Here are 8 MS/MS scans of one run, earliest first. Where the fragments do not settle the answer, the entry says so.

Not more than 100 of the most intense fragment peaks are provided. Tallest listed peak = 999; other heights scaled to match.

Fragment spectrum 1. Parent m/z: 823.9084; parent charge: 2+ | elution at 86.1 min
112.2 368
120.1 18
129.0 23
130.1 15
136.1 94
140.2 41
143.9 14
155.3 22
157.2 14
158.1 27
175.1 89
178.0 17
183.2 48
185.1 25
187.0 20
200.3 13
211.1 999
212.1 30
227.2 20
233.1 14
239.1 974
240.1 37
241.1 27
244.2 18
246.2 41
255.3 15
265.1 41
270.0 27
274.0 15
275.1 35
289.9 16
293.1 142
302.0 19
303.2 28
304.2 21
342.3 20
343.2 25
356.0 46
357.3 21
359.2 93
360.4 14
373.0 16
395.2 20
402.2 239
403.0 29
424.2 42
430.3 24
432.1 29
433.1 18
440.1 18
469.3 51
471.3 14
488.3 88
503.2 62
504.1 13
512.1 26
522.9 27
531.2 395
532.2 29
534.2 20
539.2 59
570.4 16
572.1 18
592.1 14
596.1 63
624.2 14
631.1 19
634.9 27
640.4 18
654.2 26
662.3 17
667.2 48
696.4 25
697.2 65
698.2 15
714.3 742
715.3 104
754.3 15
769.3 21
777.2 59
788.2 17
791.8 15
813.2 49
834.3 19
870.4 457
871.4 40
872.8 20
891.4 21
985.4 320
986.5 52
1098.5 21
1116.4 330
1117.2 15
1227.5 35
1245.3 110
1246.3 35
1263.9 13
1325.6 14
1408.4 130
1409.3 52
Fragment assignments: 175.1 -> y1; 246.2 -> y2; 359.2 -> y3; 488.3 -> y4; 714.3 -> y6; 870.4 -> y8; 985.4 -> y9; 1116.4 -> y10; 1245.3 -> y11; 1408.4 -> y12; 239.1 -> b2; 402.2 -> b3; 531.2 -> b4; 777.2 -> b6; 834.3 -> b7; 1098.5 -> y10-H2O; 1227.5 -> y11-H2O; 211.1 -> a2; 503.2 -> a4; 136.1 -> Y immonium; 360.4 -> y3 13C; 403.0 -> b3 13C; 532.2 -> b4 13C; 715.3 -> y6 13C; 871.4 -> y8 13C; 986.5 -> y9 13C; 1117.2 -> y10 13C; 1246.3 -> y11 13C; 1409.3 -> y12 13C
Peptide candidates: {"(+26)-VLYEMDGVPEELAR": 0.90}
Modified residues: an acetaldehyde adduct on the N-terminus; Monoisotopic mass: 1645.8022 Da; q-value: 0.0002

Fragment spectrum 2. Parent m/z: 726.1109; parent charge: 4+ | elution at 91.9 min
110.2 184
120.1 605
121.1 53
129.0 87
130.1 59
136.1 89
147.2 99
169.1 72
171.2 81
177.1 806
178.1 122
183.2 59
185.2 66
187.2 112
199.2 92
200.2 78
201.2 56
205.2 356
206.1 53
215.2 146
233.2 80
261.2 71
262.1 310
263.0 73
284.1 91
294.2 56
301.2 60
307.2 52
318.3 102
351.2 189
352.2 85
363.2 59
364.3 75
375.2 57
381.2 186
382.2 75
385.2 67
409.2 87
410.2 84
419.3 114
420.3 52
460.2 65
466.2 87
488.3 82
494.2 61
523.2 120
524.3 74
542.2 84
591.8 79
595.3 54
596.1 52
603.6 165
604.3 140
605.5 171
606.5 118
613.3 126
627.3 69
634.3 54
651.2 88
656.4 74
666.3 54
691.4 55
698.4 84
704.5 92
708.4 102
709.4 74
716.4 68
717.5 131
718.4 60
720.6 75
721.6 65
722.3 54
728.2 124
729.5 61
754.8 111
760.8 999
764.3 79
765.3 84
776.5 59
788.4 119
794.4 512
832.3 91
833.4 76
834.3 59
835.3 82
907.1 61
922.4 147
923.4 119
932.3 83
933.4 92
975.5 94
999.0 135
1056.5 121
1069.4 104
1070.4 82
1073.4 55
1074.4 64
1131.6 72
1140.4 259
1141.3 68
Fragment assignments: 147.2 -> y1; 294.2 -> y2; 351.2 -> y3; 1056.5 -> y19 2+; 704.5 -> y19 3+; 728.2 -> y20 3+; 1140.4 -> y21 2+; 760.8 -> y21 3+; 205.2 -> b2; 262.1 -> b3; 409.2 -> b4; 720.6 -> b7; 129.0 -> y1-H2O; 177.1 -> a2; 381.2 -> a4; 794.4 -> y22 3+ or b22 3+; 110.2 -> H immonium; 120.1 -> F immonium
Peptide candidates: {"GFGFITPADGSK(cm)DVFVHFSAIQGNGFK": 0.65}

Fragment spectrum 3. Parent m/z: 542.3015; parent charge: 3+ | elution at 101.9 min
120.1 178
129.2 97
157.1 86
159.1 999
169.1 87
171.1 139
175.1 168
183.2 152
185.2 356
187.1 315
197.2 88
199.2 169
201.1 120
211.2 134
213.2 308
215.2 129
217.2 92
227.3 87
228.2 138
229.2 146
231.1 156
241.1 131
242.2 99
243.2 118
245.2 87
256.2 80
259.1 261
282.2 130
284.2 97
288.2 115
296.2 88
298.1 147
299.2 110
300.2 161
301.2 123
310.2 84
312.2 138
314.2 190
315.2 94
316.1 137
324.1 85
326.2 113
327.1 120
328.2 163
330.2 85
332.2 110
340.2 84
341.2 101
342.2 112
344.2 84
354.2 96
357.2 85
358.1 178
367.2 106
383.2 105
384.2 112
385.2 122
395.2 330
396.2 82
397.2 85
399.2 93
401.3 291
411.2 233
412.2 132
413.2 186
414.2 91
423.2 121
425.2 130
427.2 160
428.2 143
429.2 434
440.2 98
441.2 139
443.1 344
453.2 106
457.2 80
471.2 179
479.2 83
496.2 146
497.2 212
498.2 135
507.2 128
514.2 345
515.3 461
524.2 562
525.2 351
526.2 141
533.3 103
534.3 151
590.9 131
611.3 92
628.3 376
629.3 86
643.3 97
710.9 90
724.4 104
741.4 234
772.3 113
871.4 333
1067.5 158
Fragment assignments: 175.1 -> y1; 288.2 -> y2; 401.3 -> y3; 515.3 -> y4; 628.3 -> y5; 741.4 -> y6; 1067.5 -> y9; 534.3 -> y9 2+; 590.9 -> y10 2+; 187.1 -> b2; 316.1 -> b3; 443.1 -> b8 2+; 157.1 -> y1-H2O; 298.1 -> b3-H2O; 159.1 -> a2; 629.3 -> y5 13C
Peptide candidates: {"SVEELNT(-h2o)ELLNLLR": 0.80, "SVEELNTE(-h2o)LLNLLR": 0.05}
Too few site-determining ions to place the modification firmly.

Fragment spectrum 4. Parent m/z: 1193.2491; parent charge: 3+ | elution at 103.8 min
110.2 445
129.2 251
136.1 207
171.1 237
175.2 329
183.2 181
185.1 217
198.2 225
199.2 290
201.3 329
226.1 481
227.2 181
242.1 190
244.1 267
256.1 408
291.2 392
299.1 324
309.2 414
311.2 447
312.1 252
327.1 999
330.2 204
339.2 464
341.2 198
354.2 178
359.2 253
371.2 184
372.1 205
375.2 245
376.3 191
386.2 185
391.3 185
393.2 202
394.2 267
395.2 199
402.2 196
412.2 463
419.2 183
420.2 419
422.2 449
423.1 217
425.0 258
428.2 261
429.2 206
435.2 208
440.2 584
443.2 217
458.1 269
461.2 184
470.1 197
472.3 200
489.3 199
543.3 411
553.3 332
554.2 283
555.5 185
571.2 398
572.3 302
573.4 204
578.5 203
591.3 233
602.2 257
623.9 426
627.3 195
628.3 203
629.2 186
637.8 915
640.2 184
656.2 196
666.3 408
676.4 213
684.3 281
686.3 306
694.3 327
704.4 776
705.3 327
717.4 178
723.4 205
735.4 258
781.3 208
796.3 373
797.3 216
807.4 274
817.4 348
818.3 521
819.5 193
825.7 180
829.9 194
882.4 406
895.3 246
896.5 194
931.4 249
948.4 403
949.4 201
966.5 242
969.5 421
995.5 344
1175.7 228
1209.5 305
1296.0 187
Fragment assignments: 291.2 -> y3; 420.2 -> y4; 666.3 -> y6; 781.3 -> y7; 391.3 -> y7 2+; 882.4 -> y8; 995.5 -> y9; 1209.5 -> y11; 199.2 -> b2; 256.1 -> b3; 327.1 -> b4; 440.2 -> b5; 571.2 -> b6; 684.3 -> b7; 969.5 -> b11; 637.8 -> b14 2+; 694.3 -> b15 2+; 422.2 -> b5-H2O; 553.3 -> b6-H2O; 723.4 -> b8-H2O; 1175.7 -> b23-H2O 2+; 171.1 -> a2; 110.2 -> H immonium; 136.1 -> Y immonium
Peptide candidates: {"TPGAIMLGGGNPAHIPAMQDYFQTLLTDM(ox)VESGK as its M+1 isotope": 0.90}
Modified residues: oxidation on M29; Molecular formula: C156H246N40O50S3; Monoisotopic mass: 3575.7099 Da; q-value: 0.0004

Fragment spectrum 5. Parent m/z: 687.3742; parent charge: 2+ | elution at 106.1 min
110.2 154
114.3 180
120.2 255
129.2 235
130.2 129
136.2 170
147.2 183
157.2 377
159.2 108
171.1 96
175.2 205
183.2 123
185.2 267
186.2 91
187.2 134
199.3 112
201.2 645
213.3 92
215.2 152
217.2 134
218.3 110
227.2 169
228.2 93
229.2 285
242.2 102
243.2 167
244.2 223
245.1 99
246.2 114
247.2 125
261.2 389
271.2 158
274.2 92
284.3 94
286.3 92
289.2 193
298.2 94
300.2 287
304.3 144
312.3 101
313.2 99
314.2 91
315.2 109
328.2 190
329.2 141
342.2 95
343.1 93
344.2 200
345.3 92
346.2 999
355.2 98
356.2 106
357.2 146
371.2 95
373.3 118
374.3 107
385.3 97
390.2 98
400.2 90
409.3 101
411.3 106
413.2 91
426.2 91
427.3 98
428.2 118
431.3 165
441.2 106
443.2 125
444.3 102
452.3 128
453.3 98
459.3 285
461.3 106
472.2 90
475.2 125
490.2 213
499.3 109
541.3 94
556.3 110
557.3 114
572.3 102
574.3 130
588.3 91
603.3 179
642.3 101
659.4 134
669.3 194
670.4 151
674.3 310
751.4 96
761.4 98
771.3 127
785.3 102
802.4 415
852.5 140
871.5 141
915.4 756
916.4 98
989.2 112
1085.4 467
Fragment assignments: 175.2 -> y1; 304.3 -> y2; 490.2 -> y4; 603.3 -> y5; 674.3 -> y6; 802.4 -> y7; 915.4 -> y8; 1085.4 -> y10; 289.2 -> b2; 346.2 -> b3; 459.3 -> b4; 572.3 -> b5; 157.2 -> y1-H2O; 472.2 -> y4-H2O; 271.2 -> b2-H2O; 328.2 -> b3-H2O; 441.2 -> b4-H2O; 261.2 -> a2; 431.3 -> a4; 120.2 -> F immonium; 916.4 -> y8 13C
Peptide candidates: {"(ac)-VFGILQALGEER": 0.70}

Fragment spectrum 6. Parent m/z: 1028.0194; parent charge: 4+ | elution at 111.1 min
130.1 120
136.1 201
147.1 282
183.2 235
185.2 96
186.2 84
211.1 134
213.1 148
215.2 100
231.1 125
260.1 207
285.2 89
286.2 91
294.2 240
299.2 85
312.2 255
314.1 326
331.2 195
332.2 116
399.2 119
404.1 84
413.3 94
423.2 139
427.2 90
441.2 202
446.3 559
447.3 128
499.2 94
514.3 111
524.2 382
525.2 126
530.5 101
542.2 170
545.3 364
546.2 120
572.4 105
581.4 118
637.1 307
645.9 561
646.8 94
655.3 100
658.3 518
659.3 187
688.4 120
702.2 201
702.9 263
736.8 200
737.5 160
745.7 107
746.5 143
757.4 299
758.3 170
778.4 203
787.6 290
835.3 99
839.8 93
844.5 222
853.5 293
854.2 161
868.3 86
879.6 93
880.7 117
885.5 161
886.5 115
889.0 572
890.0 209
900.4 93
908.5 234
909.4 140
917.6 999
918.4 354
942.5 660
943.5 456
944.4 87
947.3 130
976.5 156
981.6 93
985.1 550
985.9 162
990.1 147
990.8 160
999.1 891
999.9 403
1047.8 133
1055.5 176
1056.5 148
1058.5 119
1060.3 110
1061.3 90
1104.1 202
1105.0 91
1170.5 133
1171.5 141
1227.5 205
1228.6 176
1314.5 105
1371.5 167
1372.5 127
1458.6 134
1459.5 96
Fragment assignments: nothing assigned
Peptide candidates: no peptide assigned

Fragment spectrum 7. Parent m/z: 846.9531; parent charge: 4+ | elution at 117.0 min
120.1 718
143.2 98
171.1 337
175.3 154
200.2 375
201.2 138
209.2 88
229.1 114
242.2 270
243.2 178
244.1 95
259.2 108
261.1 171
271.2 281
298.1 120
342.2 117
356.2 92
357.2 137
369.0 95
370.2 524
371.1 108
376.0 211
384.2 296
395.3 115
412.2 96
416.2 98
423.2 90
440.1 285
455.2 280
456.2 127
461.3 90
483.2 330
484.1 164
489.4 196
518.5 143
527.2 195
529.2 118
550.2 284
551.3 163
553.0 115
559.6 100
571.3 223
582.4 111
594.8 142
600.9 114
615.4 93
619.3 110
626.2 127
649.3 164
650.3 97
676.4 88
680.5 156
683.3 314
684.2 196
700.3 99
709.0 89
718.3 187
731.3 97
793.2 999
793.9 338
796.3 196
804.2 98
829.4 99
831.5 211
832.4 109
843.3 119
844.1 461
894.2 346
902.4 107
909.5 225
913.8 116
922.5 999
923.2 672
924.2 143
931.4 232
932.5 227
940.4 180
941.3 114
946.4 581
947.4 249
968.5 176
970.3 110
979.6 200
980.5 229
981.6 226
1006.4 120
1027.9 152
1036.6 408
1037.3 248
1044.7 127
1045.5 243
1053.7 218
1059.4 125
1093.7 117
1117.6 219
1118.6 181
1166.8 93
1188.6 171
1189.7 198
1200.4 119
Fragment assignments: 489.4 -> y4; 626.2 -> y5; 683.3 -> y6; 796.3 -> y7; 909.5 -> y8; 980.5 -> y9; 1117.6 -> y10; 1188.6 -> y11; 793.2 -> y15 2+; 894.2 -> y17 2+; 922.5 -> y18 2+; 1036.6 -> y20 2+; 1166.8 -> y22 2+; 171.1 -> b2; 370.2 -> b4; 483.2 -> b5; 940.4 -> b10; 384.2 -> y3-H2O; 455.2 -> a5 or y8 2+; 120.1 -> F immonium; 371.1 -> b4 13C; 941.3 -> b10 13C; 1118.6 -> y10 13C
Peptide candidates: {"VAAQIPN(deam)GSTLFIDIGTTPEAVAHALLGHSNLR": 0.85}
Modified residues: deamidation on N7; Molecular formula: C150H242N42O47; Monoisotopic mass: 3383.7838 Da

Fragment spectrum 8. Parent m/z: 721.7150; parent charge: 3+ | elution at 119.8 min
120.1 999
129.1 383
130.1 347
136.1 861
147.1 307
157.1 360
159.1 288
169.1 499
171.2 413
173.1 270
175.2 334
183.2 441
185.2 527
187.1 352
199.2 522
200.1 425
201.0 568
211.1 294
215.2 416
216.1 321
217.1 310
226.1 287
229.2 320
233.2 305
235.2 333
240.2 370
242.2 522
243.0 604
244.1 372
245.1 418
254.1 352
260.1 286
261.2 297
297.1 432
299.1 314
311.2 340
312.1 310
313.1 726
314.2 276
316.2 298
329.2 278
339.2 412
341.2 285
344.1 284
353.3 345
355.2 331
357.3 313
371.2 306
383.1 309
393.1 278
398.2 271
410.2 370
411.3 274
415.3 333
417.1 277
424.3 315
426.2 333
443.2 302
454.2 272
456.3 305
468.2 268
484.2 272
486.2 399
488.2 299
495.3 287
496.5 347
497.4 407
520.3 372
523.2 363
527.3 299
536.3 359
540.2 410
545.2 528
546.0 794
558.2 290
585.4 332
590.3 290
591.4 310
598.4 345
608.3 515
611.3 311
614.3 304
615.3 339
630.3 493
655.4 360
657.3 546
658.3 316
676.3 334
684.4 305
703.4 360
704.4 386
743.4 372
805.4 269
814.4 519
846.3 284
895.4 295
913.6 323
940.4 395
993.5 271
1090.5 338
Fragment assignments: 175.2 -> y1; 484.2 -> y4; 598.4 -> y5; 940.4 -> y9; 591.4 -> y11 2+; 655.4 -> y13 2+; 805.4 -> y15 2+; 243.0 -> b2; 676.3 -> b14 2+; 329.2 -> y3-H2O; 226.1 -> b2-NH3; 215.2 -> a2; 527.3 -> y10 2+ or a6; 159.1 -> W immonium
Peptide candidates: {"IQ(deam)ALAGWIAGQIGADVNHATR": 0.35, "IQALAGWIAGQ(deam)IGADVNHATR": 0.30}
Too few site-determining ions to place the modification firmly.

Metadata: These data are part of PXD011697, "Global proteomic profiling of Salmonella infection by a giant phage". Biological source: Salmonella phage SPN3US. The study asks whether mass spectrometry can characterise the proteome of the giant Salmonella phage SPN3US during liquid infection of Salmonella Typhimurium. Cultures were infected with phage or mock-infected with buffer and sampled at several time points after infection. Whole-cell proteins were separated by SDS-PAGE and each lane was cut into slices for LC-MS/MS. Conditions of this sample: material: cells; medium: M9CA medium with glucose. The proteins had been digested by trypsin. Measurements were performed with Orbitrap Fusion Lumos as the instrument. Fragment masses are of low resolution, good to about 0.5 m/z.